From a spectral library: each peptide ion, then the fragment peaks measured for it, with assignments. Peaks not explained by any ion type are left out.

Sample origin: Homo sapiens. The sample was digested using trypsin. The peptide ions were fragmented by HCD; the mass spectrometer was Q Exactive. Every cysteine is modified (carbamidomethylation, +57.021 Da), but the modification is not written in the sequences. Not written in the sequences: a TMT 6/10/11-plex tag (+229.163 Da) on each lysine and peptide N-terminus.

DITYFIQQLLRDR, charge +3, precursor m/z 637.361
120.081 64 immonium F
136.076 36 immonium Y
175.119 71 y1
230.170 16 intact tag
237.124 6 int TY-CO
242.150 7 int IQ
257.124 8 int QQ
265.118 5 int TY
273.120 7 y2-NH3
290.146 11 y2
311.139 5 int YF
345.197 36 b1
370.209 8 int IQQ
412.189 7 int TYF
429.221 11 y3-NH3
430.286 9 a2
456.258 5 y7-NH3^2
458.281 25 b2
531.336 5 a3
541.319 28 b3-H2O
542.304 16 y4-NH3
559.329 70 b3
594.846 6 y9^2
631.689 6 precursor-NH3^3
655.388 18 y5-NH3
676.379 6 y10^2
694.397 20 a4
704.382 17 b4-H2O
722.392 100 b4
726.903 9 y11^2
783.446 51 y12^2
810.969 5 b11^2
841.465 22 a5
869.461 69 b5
911.507 28 y7-NH3
928.531 5 y7
982.543 16 b6
1024.593 13 y8-NH3
1110.606 6 b7
1171.663 11 y9-NH3
1435.779 6 y11-NH3
1436.779 6 y11-NH3 isotope
ID confidence: 99%

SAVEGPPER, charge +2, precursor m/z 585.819
155.081 9 int GP
158.092 18 y1-NH3
175.119 80 y1
227.102 8 int PE
230.170 69 intact tag
289.207 8 a1
317.203 19 b1
324.155 4 int PPE
360.244 8 a2
384.188 7 y3-NH3
388.239 42 b2
459.314 12 a3
481.240 25 y4-NH3
487.308 43 b3
498.267 12 y4
538.261 16 y5-NH3
555.288 76 y5
576.811 4 precursor-H2O^2
588.356 15 a4
616.350 75 b4
673.372 100 b5
684.330 13 y6
783.400 8 y7
854.435 13 y8
ID confidence: 99%

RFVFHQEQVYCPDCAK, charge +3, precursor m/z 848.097
136.076 4 immonium Y
230.170 42 intact tag
258.109 3 int QE
373.118 7 int CPD
376.275 34 y1
410.216 8 y5^2
447.313 22 y2
458.772 32 b5^2
522.800 36 b6^2
578.807 6 b7-NH3^2
587.322 57 b7^2
607.343 54 y3
615.382 5 b3-NH3
632.407 7 b3
642.838 16 b8-NH3^2
651.350 95 b8^2
700.887 21 b9^2
722.369 26 y4
779.477 19 b4
782.415 8 b10^2
819.421 100 y5
888.543 7 a5
899.510 7 b5-NH3
916.534 24 b5
979.453 31 y6
1142.514 22 y7
1173.636 7 b7
ID confidence: 99%

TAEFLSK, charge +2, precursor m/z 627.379
120.081 9 immonium F
230.170 100 intact tag
303.223 10 a1
331.218 21 b1
374.259 5 a2
376.275 63 y1
402.255 7 b2
463.307 23 y2
503.303 6 a3
531.298 31 b3
576.393 14 y3
618.371 3 precursor-H2O^2
650.368 10 a4
678.366 24 b4
723.458 13 y4
763.458 3 a5
791.452 16 b5
852.502 8 y5
878.482 5 b6
923.539 15 y6
ID confidence: 99%

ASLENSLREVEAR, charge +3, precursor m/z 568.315
158.092 14 y1-NH3
173.128 12 int SL-CO
175.119 42 y1
201.123 4 int SL
229.129 12 y2-NH3
230.170 43 intact tag
246.156 100 y2
273.212 4 a1
301.207 8 b1
375.197 8 y3
388.238 23 b2
473.327 10 a3
474.266 14 y4
483.311 8 b3-H2O
501.324 27 b3
550.814 10 b8^2
585.297 10 y5-H2O
603.311 20 y5
615.336 7 b9^2
630.365 36 b4
664.873 12 b10^2
729.393 39 b11^2
742.384 22 y6-NH3
744.406 17 b5
813.431 7 b6-H2O
831.439 13 b6
855.465 7 y7-NH3
942.500 9 y8-NH3
1056.538 8 y9-NH3
1185.578 8 y10-NH3
ID confidence: 99%